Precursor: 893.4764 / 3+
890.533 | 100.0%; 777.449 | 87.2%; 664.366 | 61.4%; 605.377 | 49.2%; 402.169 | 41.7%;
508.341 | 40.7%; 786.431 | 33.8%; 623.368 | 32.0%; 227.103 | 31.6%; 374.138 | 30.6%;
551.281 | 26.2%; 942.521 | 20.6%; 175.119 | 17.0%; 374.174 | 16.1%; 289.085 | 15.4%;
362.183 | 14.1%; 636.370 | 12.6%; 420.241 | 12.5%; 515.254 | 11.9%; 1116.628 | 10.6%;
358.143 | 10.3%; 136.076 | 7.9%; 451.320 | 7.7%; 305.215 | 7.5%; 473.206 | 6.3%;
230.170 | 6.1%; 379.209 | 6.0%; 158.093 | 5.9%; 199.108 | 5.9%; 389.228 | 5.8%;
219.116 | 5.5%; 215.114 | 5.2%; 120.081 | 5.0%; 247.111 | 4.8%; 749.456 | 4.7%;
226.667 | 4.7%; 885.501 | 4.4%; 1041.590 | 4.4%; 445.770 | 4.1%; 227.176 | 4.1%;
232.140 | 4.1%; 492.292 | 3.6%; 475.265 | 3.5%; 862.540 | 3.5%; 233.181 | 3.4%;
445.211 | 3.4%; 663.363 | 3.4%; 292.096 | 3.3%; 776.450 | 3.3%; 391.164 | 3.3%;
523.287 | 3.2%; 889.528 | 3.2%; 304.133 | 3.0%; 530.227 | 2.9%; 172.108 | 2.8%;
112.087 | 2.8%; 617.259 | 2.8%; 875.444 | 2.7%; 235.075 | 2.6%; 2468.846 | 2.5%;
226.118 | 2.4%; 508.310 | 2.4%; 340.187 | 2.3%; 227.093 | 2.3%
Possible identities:
#1 (+304.21)-DMIILPEM(+15.99)VGSMVGVYN(+0.98)GK(+304.21): 0.55
#2 (+304.21)-DMIILPEMVGSM(+15.99)VGVYN(+0.98)GK(+304.21): 0.45
Precursor neutral mass: 2677.407 Da
What each peak is (best match): 136.076 immonium Y, 199.108 PE-CO internal, 219.116 M(+15.99)V-CO internal, 227.103 PE internal, 227.176 II internal, 247.111 M(+15.99)V internal, 304.133 M(+15.99)VG internal, 305.215 intact tag, 340.187 LPE internal, 374.138 PEM(+15.99) internal, 391.164 M(+15.99)VGS internal, 420.241 b1, 451.320 y1, 473.206 PEM(+15.99)V internal, 508.341 y2, 523.287 a2, 530.227 PEM(+15.99)VG internal, 551.281 b2, 617.259 PEM(+15.99)VGS internal, 623.368 y3, 636.370 a3, 664.366 b3, 749.456 a4, 777.449 b4, 786.431 y4, 862.540 a5, 885.501 y5, 890.533 b5, 942.521 y6, 1041.590 y7, 1116.628 b7

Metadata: Origin (species): Homo sapiens. The sample: strain: LNCaP; material: nuclear lysate. The digesting enzyme was trypsin. Fragmentation by HCD; spectra measured on Orbitrap Exploris 480.